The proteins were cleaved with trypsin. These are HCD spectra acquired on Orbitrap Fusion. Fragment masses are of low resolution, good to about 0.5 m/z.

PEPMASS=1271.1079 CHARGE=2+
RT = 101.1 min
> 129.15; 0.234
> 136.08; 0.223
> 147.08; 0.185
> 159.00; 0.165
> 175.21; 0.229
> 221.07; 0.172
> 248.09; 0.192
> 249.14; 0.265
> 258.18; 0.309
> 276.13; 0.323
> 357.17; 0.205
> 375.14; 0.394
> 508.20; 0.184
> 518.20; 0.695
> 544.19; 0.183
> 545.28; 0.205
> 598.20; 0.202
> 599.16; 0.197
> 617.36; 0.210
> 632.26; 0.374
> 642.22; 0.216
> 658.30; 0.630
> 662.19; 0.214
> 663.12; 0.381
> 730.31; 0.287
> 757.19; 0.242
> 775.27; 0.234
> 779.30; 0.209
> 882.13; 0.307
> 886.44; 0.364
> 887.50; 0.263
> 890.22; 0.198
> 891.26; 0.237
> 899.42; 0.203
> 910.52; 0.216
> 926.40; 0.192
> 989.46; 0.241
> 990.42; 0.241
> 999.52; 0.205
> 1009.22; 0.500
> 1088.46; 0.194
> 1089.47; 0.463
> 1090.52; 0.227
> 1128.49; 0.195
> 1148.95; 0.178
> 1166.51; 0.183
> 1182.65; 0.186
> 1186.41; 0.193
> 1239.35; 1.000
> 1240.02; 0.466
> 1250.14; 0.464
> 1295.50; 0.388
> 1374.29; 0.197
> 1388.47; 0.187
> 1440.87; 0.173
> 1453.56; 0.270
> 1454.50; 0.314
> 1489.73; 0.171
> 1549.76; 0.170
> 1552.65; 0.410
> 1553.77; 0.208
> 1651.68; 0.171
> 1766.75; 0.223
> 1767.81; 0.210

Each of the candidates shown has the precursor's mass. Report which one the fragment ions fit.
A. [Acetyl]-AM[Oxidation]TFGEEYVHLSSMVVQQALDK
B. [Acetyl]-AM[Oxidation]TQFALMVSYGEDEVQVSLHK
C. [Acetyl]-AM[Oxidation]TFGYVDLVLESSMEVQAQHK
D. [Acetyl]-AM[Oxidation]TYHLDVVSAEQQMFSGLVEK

D: [Acetyl]-AM[Oxidation]TYHLDVVSAEQQMFSGLVEK. Count of matched b and y ions: 3 for A, 2 for B, 2 for C and 21 for D.

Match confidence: 0.99
Fragment matches: y18^2 1009.22 | y14 1552.65 | y3 375.14 | y11 1295.50 | y6 632.26 | y2 276.13 | b15^2 882.13 | y13 1453.56 | b6-H2O 757.19 | b8 989.46 | b6 775.27 | imm Y 136.08 | y16 1766.75 | y8 910.52 | b5 662.19 | y16 13C 1767.81 | y7 779.30 | y14 13C 1553.77 | y3-H2O 357.17 | y5 545.28 | b7 890.22 | b9 1088.46 | y1 147.08 | y10 1166.51 | y15 1651.68